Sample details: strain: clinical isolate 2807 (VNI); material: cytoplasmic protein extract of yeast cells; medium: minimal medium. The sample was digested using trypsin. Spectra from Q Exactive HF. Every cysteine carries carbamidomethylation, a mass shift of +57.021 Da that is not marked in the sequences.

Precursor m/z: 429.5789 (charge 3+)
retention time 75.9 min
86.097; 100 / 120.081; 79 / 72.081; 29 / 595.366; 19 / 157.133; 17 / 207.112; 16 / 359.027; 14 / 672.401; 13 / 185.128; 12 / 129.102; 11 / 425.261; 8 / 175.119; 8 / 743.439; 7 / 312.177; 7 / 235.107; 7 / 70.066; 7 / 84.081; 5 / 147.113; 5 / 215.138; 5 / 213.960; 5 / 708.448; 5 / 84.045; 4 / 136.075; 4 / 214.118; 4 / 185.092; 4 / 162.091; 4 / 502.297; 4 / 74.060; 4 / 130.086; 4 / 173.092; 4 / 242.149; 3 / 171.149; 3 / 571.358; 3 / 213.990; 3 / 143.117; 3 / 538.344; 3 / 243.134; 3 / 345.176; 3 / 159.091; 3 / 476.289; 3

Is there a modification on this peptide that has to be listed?
Modifications to report: none.

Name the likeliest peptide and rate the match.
{"FSTTAALGLIHR": "99%"}

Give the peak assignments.
74.060 -> T immonium; 86.097 -> L/I immonium; 120.081 -> F immonium; 157.133 -> int(AL-CO); 173.092 -> int(TA); 175.119 -> y1; 185.128 -> int(AL); 207.112 -> a2; 235.107 -> b2; 242.149 -> int(ALG); 312.177 -> y2; 345.176 -> int(TTAA); 425.261 -> y3; 476.289 -> y9++; 538.344 -> y4; 595.366 -> y5; 708.448 -> y6